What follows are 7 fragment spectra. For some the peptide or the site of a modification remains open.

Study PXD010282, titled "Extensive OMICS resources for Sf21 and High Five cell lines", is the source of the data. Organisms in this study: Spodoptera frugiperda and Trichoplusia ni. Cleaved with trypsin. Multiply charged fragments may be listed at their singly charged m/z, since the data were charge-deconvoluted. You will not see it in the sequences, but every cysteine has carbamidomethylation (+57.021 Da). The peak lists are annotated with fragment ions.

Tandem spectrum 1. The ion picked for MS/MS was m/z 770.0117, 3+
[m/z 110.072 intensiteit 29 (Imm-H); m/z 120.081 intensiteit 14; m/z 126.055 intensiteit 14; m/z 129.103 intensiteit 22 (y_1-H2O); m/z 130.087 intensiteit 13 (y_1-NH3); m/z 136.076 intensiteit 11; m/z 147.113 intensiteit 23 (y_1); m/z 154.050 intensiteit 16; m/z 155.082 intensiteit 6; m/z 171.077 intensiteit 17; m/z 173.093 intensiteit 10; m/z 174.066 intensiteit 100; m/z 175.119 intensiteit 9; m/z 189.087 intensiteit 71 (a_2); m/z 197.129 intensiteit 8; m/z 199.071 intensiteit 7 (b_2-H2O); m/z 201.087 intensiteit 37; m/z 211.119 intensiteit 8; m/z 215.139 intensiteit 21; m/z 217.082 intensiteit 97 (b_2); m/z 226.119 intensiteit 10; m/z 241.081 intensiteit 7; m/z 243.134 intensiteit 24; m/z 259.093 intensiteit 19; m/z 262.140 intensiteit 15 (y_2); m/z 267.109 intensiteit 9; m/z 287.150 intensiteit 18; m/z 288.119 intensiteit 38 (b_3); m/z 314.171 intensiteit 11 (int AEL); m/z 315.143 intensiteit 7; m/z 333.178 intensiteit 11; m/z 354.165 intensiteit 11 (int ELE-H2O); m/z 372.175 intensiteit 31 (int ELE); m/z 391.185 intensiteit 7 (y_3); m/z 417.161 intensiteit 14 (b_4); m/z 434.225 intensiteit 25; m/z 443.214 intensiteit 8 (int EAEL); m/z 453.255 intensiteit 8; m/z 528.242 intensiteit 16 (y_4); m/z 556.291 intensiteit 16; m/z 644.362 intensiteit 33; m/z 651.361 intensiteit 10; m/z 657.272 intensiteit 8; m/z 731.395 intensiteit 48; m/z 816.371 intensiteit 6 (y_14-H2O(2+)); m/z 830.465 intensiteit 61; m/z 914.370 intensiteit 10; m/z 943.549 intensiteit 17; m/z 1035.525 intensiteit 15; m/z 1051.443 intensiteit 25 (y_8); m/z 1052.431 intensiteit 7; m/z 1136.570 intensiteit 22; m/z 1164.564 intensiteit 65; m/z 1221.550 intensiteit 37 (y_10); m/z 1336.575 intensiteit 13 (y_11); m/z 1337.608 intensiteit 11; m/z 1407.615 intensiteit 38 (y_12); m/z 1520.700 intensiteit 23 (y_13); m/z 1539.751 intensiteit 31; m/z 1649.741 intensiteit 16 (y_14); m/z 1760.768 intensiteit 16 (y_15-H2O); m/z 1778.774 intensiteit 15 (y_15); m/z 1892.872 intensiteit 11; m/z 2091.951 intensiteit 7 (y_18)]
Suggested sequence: SEAELEEIADGLHEQEHEDK, 0.99
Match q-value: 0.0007
Precursor neutral mass: 2307.013 Da

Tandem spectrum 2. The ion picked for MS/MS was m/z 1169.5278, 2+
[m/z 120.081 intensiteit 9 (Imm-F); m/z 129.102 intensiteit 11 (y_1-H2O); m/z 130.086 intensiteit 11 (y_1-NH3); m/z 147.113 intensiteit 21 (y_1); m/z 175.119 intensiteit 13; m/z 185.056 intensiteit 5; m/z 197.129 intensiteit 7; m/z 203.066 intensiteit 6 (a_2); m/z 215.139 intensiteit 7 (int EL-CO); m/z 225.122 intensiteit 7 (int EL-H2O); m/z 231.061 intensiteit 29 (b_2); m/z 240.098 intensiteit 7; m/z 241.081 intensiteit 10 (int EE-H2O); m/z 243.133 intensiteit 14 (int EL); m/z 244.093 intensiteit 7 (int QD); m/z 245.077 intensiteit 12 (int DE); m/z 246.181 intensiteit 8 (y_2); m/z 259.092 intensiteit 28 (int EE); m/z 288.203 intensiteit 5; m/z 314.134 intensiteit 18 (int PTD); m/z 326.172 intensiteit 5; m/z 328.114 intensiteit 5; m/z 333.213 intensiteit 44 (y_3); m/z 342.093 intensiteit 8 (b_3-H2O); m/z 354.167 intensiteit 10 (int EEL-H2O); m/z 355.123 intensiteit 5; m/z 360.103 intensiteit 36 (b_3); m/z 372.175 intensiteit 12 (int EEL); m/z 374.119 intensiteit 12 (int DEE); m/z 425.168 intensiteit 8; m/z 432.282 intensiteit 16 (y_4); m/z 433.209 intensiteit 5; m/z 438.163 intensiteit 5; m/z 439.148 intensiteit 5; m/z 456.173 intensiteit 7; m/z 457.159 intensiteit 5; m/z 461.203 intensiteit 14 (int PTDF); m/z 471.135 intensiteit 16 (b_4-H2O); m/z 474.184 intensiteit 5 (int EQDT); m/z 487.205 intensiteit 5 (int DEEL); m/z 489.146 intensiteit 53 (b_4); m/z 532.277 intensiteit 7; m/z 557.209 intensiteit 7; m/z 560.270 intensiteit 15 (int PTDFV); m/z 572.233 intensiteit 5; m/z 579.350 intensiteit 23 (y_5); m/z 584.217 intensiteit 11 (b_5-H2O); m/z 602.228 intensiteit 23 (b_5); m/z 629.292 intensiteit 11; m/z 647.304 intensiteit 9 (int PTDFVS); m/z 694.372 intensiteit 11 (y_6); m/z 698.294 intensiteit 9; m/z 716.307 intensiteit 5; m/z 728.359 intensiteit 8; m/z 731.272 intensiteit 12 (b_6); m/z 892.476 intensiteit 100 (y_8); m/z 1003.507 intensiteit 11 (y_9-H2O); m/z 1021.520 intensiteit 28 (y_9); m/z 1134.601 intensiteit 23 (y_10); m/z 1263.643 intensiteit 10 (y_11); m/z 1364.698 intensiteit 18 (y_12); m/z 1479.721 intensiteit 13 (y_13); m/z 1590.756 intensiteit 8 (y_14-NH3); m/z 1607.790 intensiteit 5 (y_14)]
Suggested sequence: DDEELEQDTELEPTDFVSVK, 0.99
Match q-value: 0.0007
Precursor neutral mass: 2337.041 Da

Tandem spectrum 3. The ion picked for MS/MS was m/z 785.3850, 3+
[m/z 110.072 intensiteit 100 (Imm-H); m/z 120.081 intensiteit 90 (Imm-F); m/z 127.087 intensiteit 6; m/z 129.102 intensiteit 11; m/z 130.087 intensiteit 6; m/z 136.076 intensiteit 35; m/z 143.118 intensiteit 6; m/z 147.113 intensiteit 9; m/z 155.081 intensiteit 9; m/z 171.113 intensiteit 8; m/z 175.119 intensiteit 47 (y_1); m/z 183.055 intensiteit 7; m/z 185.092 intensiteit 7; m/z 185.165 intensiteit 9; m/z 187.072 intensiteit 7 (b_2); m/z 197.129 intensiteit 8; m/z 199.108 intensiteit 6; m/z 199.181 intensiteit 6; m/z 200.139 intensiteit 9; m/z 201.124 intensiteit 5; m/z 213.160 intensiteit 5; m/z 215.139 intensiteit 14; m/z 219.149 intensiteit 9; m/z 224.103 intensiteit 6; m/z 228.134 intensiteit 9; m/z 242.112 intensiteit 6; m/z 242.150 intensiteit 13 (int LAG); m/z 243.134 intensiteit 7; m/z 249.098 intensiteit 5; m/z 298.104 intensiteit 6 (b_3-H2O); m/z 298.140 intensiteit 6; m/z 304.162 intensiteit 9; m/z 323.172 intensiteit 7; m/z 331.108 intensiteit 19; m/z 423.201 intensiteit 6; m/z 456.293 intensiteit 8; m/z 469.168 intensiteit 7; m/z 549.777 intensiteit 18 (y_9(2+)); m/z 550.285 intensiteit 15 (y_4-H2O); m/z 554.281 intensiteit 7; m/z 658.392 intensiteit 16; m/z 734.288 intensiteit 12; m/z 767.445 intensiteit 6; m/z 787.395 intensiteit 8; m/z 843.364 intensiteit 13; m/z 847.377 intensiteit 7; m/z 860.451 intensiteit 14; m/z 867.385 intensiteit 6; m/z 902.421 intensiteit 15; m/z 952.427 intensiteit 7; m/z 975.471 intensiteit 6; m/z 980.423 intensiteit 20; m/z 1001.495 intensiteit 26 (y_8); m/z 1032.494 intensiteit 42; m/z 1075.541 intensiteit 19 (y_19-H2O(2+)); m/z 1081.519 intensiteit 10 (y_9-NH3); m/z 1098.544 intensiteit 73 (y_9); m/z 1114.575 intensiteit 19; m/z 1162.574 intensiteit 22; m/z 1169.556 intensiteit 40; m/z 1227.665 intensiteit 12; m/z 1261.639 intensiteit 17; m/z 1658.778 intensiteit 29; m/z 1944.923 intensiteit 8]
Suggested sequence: EGEEDQTLAGLIPSQAFQHQR, 0.60
Precursor neutral mass: 2353.133 Da

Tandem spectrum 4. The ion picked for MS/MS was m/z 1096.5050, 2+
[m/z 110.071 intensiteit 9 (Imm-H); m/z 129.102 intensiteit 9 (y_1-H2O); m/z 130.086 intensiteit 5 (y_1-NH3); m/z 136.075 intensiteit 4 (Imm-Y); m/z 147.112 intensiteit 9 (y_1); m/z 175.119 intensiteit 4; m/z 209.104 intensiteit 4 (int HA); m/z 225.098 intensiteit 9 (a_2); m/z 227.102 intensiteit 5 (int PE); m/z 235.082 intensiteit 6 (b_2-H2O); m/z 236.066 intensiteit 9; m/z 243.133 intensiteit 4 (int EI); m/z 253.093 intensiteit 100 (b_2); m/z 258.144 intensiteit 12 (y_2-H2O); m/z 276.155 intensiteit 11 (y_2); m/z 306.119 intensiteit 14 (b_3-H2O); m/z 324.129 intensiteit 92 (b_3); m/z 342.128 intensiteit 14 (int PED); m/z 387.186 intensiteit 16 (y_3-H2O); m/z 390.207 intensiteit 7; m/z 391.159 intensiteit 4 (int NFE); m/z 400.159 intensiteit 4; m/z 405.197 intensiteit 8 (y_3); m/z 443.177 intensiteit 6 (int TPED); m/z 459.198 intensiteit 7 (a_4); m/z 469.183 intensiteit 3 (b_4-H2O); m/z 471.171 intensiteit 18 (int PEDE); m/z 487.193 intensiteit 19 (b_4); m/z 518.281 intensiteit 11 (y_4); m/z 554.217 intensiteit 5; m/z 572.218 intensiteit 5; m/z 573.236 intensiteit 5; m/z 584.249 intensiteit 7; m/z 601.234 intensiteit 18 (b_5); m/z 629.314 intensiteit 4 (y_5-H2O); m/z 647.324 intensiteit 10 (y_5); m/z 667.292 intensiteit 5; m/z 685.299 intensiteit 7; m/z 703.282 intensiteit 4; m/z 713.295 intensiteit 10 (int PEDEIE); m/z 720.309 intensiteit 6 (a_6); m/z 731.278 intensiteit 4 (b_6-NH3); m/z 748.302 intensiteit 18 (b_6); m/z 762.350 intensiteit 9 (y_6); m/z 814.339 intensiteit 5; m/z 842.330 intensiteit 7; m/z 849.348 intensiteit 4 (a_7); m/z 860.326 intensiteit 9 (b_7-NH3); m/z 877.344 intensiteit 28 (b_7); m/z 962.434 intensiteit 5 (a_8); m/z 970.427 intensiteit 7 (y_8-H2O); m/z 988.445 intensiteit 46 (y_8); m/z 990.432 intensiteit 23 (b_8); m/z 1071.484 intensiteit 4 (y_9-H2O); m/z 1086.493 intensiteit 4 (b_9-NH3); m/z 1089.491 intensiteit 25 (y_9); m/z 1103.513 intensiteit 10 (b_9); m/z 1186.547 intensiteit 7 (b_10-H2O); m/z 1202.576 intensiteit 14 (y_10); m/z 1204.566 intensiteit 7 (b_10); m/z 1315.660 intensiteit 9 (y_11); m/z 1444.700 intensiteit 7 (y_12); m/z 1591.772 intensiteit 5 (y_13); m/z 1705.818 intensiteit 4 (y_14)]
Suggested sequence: DHAYNFEIITPEDEIEEK, 0.99
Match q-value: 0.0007
Precursor neutral mass: 2190.995 Da

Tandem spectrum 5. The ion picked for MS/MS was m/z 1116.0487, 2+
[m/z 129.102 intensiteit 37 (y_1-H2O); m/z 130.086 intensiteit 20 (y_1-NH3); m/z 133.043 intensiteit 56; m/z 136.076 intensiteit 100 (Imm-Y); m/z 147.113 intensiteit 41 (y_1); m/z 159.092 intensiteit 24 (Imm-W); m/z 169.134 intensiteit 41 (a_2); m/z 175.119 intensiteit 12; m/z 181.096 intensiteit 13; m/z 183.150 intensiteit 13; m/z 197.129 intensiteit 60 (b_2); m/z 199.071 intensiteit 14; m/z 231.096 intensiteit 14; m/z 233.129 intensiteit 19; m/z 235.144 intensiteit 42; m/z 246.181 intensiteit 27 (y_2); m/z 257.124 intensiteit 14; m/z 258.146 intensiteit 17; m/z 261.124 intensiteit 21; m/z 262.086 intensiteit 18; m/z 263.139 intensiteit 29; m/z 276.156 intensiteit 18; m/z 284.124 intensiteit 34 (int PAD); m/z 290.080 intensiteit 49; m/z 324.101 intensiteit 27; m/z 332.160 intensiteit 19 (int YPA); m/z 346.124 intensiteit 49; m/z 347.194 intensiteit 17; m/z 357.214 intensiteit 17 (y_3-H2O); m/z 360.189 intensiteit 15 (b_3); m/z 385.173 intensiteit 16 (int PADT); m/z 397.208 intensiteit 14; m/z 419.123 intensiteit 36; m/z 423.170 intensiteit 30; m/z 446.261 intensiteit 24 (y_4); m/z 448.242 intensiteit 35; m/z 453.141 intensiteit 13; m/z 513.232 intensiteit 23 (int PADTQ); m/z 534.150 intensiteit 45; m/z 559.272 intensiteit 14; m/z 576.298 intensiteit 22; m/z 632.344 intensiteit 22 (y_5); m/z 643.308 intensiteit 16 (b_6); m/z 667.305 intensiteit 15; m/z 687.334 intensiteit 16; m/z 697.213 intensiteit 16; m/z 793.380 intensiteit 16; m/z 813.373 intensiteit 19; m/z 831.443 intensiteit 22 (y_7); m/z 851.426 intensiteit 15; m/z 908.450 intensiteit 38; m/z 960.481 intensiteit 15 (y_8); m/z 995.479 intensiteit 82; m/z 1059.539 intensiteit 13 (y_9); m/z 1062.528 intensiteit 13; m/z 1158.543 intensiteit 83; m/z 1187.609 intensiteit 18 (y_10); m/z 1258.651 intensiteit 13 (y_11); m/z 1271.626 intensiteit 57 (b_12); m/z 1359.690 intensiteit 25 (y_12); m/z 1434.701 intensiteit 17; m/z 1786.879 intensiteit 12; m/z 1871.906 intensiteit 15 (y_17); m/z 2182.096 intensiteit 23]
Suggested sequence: VPYPADTQTAQVEAQWAEVK, 0.99
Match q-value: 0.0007
From protein: ATP synthase subunit d, mitochondrial (LOC118272318, A0A2H1W3Y3)
Species: Spodoptera frugiperda
Precursor neutral mass: 2230.083 Da

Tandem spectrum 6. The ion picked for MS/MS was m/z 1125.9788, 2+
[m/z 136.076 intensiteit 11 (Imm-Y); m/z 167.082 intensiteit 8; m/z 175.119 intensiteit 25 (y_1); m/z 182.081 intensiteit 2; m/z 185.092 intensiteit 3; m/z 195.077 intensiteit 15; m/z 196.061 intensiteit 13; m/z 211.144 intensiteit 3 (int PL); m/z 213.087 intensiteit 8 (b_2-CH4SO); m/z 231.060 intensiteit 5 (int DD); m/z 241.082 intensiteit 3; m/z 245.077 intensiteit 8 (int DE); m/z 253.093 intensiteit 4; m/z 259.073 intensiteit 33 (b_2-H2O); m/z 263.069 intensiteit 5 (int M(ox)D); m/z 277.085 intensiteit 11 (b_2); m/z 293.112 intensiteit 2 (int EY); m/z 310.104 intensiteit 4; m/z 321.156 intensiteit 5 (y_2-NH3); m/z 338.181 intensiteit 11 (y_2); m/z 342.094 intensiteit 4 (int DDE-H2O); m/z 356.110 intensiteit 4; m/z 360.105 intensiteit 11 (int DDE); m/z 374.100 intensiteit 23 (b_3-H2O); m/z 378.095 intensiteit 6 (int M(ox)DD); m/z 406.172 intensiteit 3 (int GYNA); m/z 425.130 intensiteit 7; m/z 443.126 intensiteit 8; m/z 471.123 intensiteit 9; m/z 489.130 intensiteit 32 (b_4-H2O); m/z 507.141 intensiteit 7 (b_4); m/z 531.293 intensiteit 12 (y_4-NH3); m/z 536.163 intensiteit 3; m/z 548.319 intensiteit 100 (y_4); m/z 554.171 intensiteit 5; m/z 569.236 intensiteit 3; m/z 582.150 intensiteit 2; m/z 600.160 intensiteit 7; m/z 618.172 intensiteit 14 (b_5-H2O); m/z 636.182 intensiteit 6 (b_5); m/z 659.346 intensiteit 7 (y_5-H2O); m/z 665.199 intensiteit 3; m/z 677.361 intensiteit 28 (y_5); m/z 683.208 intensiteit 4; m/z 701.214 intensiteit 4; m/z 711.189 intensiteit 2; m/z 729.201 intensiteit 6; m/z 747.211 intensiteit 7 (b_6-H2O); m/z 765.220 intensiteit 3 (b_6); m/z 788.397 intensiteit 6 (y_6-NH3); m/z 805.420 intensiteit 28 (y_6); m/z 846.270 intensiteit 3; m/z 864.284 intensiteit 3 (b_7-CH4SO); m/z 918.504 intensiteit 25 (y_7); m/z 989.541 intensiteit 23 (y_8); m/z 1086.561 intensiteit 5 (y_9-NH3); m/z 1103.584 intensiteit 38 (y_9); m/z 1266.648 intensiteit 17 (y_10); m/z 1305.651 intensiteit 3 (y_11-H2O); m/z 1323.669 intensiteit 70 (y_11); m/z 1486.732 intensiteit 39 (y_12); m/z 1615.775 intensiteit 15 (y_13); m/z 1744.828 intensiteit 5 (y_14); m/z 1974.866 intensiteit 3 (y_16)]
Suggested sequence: EM(ox)DDEEYGYNALQEPLYR, 0.99
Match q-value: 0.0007
Precursor neutral mass: 2249.943 Da

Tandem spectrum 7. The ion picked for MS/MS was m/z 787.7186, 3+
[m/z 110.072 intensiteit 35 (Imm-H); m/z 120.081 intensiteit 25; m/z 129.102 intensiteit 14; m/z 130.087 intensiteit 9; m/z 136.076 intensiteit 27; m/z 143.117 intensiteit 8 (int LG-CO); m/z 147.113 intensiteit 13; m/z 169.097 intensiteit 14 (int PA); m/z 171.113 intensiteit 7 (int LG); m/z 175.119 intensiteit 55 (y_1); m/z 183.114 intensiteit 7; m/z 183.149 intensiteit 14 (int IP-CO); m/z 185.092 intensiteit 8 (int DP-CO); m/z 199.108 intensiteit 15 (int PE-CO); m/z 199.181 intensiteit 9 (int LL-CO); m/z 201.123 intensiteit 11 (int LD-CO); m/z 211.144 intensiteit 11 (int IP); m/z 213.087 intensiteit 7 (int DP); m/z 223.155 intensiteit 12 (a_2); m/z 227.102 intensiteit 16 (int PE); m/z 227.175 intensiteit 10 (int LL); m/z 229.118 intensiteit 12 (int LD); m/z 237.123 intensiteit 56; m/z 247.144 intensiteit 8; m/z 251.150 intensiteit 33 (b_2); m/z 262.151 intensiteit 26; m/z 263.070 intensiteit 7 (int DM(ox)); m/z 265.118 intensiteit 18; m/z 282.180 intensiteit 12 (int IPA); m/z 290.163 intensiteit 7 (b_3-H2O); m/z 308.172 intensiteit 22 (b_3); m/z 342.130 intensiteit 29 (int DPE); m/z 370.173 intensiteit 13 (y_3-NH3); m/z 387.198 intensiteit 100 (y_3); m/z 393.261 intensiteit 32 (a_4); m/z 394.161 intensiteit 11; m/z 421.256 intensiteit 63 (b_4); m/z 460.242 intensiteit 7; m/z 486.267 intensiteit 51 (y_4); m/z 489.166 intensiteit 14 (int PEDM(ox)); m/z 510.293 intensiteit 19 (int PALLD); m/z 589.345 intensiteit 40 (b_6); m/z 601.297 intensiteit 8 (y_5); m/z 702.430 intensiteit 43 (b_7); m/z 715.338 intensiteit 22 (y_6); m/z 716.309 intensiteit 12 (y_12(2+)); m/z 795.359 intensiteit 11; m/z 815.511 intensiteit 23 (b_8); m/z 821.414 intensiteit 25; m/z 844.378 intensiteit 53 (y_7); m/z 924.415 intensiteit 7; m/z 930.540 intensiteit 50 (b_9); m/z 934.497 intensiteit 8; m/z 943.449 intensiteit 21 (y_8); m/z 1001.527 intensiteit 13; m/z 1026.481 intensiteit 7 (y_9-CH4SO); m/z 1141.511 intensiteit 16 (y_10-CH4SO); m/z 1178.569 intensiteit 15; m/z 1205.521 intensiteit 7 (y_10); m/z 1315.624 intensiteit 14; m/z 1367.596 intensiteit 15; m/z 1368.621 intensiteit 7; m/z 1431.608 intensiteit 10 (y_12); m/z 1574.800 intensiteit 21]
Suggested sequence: HLGIPALLDPEDM(ox)VENDVPDR, 0.99
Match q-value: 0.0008
Precursor neutral mass: 2360.134 Da